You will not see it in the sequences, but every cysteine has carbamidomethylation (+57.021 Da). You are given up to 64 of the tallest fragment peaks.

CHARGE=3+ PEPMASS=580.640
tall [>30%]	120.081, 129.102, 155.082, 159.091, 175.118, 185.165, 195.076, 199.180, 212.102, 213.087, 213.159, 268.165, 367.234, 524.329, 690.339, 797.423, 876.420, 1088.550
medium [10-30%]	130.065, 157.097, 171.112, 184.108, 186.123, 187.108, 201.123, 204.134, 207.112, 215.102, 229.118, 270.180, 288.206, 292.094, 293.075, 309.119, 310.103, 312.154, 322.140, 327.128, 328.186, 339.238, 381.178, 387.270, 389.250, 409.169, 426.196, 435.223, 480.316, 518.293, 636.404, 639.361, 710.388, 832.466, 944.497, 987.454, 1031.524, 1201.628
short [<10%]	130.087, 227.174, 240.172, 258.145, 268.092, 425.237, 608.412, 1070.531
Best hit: NPDVIIGSFSADHVIR
Estimated confidence: confident
Monoisotopic mass: 1738.9002 Da
Intensity explained: 59%
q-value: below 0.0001
Neutral mass: 1738.898 Da
Fragment annotation:
  120.081 imm. F
  1088.550 y10
  524.329 y4
  797.423 y7
  195.076 b2-NH3
  175.118 y1
  212.102 b2
  213.087 internal PD
  199.180 internal II-CO
  185.165 internal VI-CO
  213.159 internal VI
  639.361 y5
  215.102 internal DV
  710.388 y6
  322.140 internal SFS
  312.154 internal PDV
  387.270 y3
  426.196 b4
  288.206 y2
  328.186 internal DVI
  310.103 b3-NH3
  187.108 internal DV-CO
  944.497 y8
  1031.524 y9
  171.112 internal IG
  1201.628 y11
  184.108 a2
  327.128 b3
  409.169 b4-NH3
  309.119 b3-H2O
  258.145 internal IGS
  425.237 internal PDVI
  227.174 internal II
  1070.531 y10-H2O
Probably mixed in: PGIVIVGVQWGDEGKGK [z=3] - b2 155.082, y2 204.134, b3 268.165, b4 367.234, y4 389.250, b5 480.316, y5 518.293, b7 636.404, y7 690.339, y8 876.420

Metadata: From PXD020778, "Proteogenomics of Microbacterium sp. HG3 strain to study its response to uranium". Sample organism: Microbacterium sp. The digesting enzyme was trypsin. The experiment used Q Exactive HF as its mass spectrometer.